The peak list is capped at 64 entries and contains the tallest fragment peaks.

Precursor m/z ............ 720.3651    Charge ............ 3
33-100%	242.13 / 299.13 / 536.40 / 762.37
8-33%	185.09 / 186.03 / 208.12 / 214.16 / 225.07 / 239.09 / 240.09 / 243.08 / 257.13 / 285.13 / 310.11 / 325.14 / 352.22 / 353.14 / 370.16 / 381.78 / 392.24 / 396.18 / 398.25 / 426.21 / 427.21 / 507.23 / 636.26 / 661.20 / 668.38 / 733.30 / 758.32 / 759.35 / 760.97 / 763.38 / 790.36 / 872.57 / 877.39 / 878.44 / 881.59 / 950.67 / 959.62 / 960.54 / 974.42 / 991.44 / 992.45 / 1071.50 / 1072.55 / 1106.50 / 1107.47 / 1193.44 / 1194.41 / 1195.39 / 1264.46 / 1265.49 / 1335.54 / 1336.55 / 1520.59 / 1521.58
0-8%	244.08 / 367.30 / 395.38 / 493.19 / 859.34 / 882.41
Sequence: LQGVGALGQAASDNSGPEDAK(+8)R(+10)
Probability correct: 0.99
Calculated mass: 2158.0733 Da
Precursor mass error: +0.1 ppm
Share of listed intensity explained: 59%
Bond coverage: 16 of 21
Peaks accounted for: 185.09 is y1, 214.16 is a2, 225.07 is b2-NH3, 242.13 is b2, 299.13 is b3, 367.30 is y6++, 370.16 is a4, 392.24 is y3, 398.25 is b4, 507.23 is y4, 636.26 is y5, 668.38 is y13++ or a8, 733.30 is y6, 760.97 is y15++, 762.37 is b17++, 790.36 is y7, 859.34 is y8-H2O, 872.57 is y18-H2O++, 877.39 is y8, 881.59 is y18++, 959.62 is y20++, 974.42 is y9-NH3, 991.44 is y9, 992.45 is y9 iso1, 1106.50 is y10, 1107.47 is y10 iso1, 1193.44 is y11, 1194.41 is y11 iso1, 1264.46 is y12, 1265.49 is y12 iso1, 1335.54 is y13, 1336.55 is y13 iso1, 1520.59 is y15, 1521.58 is y15 iso1

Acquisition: The specimen is from Homo sapiens. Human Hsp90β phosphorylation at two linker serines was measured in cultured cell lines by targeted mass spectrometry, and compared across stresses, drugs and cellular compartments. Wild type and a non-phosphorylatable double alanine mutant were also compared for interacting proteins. Source instrument: Orbitrap Fusion. Fragment tolerance: 0.5 m/z.